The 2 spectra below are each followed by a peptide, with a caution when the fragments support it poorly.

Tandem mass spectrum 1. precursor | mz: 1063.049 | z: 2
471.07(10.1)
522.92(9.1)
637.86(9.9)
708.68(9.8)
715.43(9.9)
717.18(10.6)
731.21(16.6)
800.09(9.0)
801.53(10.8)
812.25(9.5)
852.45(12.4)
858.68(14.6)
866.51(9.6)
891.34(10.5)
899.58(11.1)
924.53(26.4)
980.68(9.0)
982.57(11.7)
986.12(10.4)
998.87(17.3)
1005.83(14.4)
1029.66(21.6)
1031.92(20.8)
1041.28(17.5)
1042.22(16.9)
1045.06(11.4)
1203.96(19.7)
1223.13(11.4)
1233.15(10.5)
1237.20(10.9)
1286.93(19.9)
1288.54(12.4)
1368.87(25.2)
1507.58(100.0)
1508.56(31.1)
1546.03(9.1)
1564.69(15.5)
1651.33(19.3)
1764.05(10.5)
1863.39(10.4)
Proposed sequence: VM(+15.99)EELPLM(+15.99)LLSEFSLVDK
Assignment confidence: 70%
Close rivals: n/a
Assigned peaks:
- 715.43: b6
- 866.51: y15-H2O(2+)
- 924.53: y8
- 1288.54: b11
- 1507.58: y13
- 1508.56: y13 isotope
- 1564.69: b13

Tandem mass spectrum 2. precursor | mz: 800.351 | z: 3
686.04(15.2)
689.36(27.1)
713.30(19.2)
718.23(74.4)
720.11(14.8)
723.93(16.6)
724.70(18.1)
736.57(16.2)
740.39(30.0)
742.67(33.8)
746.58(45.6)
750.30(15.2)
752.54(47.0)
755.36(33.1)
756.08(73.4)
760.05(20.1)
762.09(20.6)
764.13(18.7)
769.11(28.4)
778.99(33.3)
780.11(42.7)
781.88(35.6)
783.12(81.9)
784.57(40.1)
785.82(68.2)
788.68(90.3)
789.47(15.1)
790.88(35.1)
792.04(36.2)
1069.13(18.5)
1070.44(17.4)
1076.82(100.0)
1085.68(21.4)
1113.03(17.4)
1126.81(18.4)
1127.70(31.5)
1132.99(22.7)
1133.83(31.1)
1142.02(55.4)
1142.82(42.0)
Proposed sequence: EVGDGLQDQM(+15.99)NC(+57.02)M(+15.99)MGALQELK
Assignment confidence: 30%
Close rivals: EVGDGLQDQMNC(+57.02)M(+15.99)M(+15.99)GALQELK (prob. 15%); EVGDGLQDQM(+15.99)NC(+57.02)MM(+15.99)GALQELK (prob. 15%)
Too few site-determining ions to place the modification firmly.
Assigned peaks for the first candidate:
- 756.08: b13(2+)
- 1070.44: b19(2+)

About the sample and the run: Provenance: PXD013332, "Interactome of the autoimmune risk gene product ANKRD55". Sample species: Homo sapiens. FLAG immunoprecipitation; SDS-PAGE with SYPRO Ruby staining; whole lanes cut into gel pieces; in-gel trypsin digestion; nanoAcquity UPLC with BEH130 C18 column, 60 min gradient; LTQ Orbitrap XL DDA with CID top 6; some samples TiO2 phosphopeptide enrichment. Protease used: trypsin. The peptide ions were fragmented by CID. Fragment tolerance: 0.5 m/z.